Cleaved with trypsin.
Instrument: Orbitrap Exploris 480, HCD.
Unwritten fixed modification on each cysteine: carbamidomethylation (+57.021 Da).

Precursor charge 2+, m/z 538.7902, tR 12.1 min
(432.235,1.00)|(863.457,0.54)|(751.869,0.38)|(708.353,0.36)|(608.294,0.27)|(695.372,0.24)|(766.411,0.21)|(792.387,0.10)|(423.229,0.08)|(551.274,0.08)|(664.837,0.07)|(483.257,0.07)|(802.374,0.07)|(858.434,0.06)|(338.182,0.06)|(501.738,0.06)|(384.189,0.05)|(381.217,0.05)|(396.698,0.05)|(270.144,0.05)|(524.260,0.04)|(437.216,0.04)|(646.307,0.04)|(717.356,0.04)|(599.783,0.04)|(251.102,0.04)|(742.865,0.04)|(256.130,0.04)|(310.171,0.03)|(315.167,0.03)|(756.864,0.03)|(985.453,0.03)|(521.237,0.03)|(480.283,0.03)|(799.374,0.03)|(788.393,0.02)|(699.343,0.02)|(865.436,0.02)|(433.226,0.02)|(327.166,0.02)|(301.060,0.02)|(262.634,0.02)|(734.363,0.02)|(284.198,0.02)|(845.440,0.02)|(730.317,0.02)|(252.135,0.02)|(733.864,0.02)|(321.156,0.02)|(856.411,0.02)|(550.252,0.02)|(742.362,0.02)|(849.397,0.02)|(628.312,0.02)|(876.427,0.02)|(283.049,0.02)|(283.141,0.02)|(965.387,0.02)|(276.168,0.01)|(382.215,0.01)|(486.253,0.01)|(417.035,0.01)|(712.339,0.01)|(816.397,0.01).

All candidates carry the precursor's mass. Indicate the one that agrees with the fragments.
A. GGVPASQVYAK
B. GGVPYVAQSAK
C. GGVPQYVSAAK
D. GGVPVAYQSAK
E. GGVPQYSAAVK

Candidate A.

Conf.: 0.99
Peak identities: 432.24 y8(2+); 863.46 y8; 695.37 y6; 766.41 y7; 423.23 y8-H2O(2+); 483.26 int. PASQV; 384.19 int. PASQ; 381.22 y3; 256.13 int. PAS; 315.17 int. SQV; 480.28 y4; 845.44 y8-H2O; 382.22 b5